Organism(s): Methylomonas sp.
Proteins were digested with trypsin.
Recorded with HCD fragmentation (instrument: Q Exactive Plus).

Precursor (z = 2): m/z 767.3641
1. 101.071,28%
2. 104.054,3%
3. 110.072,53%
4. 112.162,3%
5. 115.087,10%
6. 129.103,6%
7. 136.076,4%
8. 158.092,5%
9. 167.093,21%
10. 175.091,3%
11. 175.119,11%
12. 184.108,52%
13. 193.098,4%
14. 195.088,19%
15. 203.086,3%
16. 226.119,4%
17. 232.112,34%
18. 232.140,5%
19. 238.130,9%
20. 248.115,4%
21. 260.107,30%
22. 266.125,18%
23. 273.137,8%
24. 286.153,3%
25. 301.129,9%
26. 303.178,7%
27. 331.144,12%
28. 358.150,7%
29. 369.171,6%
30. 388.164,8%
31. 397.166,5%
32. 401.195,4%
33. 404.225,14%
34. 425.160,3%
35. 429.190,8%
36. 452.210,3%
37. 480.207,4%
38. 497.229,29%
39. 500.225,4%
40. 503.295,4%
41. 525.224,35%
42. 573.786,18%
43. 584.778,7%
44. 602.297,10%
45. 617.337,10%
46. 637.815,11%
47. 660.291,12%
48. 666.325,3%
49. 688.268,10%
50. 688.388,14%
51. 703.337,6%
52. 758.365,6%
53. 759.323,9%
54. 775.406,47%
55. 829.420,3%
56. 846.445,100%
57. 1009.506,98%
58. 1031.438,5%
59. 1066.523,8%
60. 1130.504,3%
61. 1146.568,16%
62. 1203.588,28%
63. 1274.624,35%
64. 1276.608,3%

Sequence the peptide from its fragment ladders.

Converting the precursor at m/z 767.3641 (2+) to neutral mass gives 1532.714 Da.

The y series goes from the C-terminus, and its starting value is water plus a proton (19.018):
y1 175.119: +156.101 = R
y2 232.140: +57.021 = G
y3 303.178: +71.038 = A
y4 404.225: +101.047 = T
y5 503.295: +99.070 = V
y6 617.337: +114.042 = N
y8 775.406: +158.069 = maybe A + S, or G + T; order not shown
y9 846.445: +71.039 = A
y10 1009.506: +163.061 = Y
y11 1146.568: +137.062 = H
y12 1203.588: +57.020 = G
y13 1274.624: +71.036 = A
Subtracting the last y ion from MH+: 259.10 = maybe C(+57.02) + V, or M + Q; order not shown

Start at 1.007 (a proton) and follow the b series from the N-terminus:
b2 260.107: +259.100 = maybe C(+57.02) + V, or M + Q; order not shown
b3 331.144: +71.037 = A
b4 388.164: +57.020 = G
b5 525.224: +137.060 = H
b7 759.323: +234.099 = maybe A + Y, or F + S, or H + P; order not shown
b(n) 1031.438: +272.115 = residues left unassigned
b(n) 1130.504: +99.066 = V

Putting the steps together: [259.100]AGHYA[158.069]NVTAGR. This is not a full sequence.

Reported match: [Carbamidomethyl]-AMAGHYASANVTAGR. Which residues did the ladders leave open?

259.100 = [Carbamidomethyl]-AM (calculated 259.099)
158.069 = SA (calculated 158.069)
Its calculated mass is 1532.715 Da, and the precursor gives 1532.714.

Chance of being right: 90%
Interpreted peaks: y(1) = 175.119 | y(2) = 232.140 | y(3) = 303.178 | y(4) = 404.225 | y(5) = 503.295 | y(6) = 617.337 | y(8) = 775.406 | y(9) = 846.445 | y(10) = 1009.506 | y(11) = 1146.568 | y(11)^2 = 573.786 | y(12) = 1203.588 | y(12)^2 = 602.297 | y(13) = 1274.624 | y(13)^2 = 637.815 | y(14)^2 = 703.337 | b(2) = 260.107 | b(3) = 331.144 | b(4) = 388.164 | b(5) = 525.224 | b(7) = 759.323 | b(10) = 1031.438 | b(11) = 1130.504 | y(1)-17 = 158.092 | y(3)-17 = 286.153 | y(9)-17 = 829.420 | a(1) = 101.071 | a(2) = 232.112 | a(5) = 497.229 | prec-18^2 = 758.365 | GH-28 internal = 167.093 | MA-28 internal = 175.091 | GH internal = 195.088 | MA internal = 203.086 | AGH internal = 266.125 | HY-28 internal = 273.137 | HY internal = 301.129 | GHY internal = 358.150 | MAGH internal = 397.166 | AGHY internal = 429.190 | M immonium = 104.054 | H immonium = 110.072 | Y immonium = 136.076